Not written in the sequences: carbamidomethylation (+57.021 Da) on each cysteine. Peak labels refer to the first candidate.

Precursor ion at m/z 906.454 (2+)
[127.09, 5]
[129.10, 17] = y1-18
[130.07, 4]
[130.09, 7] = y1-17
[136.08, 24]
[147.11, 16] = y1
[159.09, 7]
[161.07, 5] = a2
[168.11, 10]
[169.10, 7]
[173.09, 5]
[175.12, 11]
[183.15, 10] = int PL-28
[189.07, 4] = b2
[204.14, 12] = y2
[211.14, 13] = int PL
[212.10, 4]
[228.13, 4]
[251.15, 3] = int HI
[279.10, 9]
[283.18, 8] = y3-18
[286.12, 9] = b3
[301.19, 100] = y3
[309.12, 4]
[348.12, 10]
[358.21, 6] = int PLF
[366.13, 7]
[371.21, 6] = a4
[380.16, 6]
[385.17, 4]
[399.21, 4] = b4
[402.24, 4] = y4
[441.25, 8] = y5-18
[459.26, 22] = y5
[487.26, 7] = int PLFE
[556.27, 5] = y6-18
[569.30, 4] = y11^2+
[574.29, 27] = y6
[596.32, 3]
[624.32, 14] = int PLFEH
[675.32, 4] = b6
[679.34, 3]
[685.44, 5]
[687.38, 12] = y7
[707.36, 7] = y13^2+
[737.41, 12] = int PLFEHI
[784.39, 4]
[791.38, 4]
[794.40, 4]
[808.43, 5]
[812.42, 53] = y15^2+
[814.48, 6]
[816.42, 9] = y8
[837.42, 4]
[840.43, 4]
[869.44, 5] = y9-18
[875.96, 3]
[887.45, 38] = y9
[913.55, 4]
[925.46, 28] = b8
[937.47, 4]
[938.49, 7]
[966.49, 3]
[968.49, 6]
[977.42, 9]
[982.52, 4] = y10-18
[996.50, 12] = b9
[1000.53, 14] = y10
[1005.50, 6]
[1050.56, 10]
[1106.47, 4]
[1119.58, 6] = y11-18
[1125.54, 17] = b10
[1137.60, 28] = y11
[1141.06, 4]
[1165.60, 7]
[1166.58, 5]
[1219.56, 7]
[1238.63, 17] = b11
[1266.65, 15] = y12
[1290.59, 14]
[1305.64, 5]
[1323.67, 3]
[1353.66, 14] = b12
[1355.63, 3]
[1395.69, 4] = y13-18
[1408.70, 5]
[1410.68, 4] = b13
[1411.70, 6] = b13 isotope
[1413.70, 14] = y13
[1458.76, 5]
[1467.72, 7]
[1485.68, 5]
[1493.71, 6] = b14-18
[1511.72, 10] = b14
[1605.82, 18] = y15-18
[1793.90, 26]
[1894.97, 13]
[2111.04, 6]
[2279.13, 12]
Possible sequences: {"GMPLFEHIAELN[Deamidated]GTPGK": 0.99}
Calculated mass: 1810.8924 Da | Explained intensity: 66% | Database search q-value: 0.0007 | Protein's organism: Enterobacter cloacae | Order not fixed by the main ion series: G1-M2

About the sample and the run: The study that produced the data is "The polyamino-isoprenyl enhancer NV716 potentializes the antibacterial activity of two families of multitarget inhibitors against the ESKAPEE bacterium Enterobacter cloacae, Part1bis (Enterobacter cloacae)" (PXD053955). Sample: Enterobacter cloacae. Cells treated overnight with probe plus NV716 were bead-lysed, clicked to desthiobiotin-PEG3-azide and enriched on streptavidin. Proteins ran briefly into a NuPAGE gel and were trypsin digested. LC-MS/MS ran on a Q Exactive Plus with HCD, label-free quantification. Sample details: strain: ATCC 23355; material: cell lysate; extract: streptavidin enrichment of click-labelled proteins. Enzyme used for proteolysis: trypsin. The spectra were recorded on Q Exactive Plus. Fragments with a clear isotope pattern were recalculated as singly charged ions.